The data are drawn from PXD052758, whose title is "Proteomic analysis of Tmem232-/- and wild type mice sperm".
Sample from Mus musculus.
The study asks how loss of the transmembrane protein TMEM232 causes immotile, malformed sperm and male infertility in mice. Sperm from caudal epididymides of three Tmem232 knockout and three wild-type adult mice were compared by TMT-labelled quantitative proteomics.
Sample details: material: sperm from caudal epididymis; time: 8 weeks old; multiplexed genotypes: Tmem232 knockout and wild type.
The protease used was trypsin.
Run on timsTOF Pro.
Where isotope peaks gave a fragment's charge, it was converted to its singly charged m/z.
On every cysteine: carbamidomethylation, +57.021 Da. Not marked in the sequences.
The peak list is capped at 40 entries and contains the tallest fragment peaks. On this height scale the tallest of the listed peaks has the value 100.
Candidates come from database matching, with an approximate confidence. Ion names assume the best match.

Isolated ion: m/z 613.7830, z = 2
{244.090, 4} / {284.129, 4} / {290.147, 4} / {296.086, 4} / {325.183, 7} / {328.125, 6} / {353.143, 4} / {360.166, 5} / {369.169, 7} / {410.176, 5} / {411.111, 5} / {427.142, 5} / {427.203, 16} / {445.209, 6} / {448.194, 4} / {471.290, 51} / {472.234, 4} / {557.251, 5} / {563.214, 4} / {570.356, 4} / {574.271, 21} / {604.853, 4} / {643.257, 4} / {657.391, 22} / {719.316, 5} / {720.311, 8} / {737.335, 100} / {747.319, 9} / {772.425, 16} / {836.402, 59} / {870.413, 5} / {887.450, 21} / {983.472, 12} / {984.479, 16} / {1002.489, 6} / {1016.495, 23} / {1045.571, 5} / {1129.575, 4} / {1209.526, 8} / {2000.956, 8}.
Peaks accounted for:
ion	m/z
y(2)	290.147
y(3)	427.203
y(4)	574.271
y(5)	737.335
y(5) 2+	369.169
y(6)	836.402
y(7)	983.472
b(2)	244.090
y(3)-NH3	410.176
y(4)-NH3	557.251
y(5)-H2O	719.316
y(5)-NH3	720.311
y(5)-H2O 2+	360.166
internal YFH	448.194
Best hit: ENFVYFHDR
Confidence: 99%
Next best: none in contention
Calculated monoisotopic mass: 1225.5516 Da | Cleavages seen: 6 of 8 | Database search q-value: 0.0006 | Precursor neutral mass: 1225.551 Da